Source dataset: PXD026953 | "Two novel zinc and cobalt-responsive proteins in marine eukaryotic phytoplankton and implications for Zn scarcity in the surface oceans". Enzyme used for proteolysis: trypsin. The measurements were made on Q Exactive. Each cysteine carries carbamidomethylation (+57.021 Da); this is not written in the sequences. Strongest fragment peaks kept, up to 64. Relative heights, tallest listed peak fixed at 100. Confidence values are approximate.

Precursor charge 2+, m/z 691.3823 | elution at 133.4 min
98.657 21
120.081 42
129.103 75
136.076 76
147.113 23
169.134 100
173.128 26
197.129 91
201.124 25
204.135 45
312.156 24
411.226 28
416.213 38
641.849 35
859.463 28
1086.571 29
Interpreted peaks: 147.113 (y1 +K); 204.135 (y2 +G); 416.213 (y4 +PD); 1086.571 (y10); 641.849 (y12++ +PV); 197.129 (b2 +VP); 411.226 (b4 +VD); 129.103 (y1-H2O); 169.134 (a2); 173.128 (int. VT-CO); 201.124 (int. VT); 312.156 (int. PVD)
Peptide call: VPVDIEVTLPDGK - 99%
Explained intensity: 76%; Cleavages seen: 7 of 12; Protein: Probable threonine--tRNA ligase, cytoplasmic (THAPSDRAFT_22770, B8C316); Observed mass: 1380.750 Da; Residues whose order the peaks leave open: I5-L9, P10-D11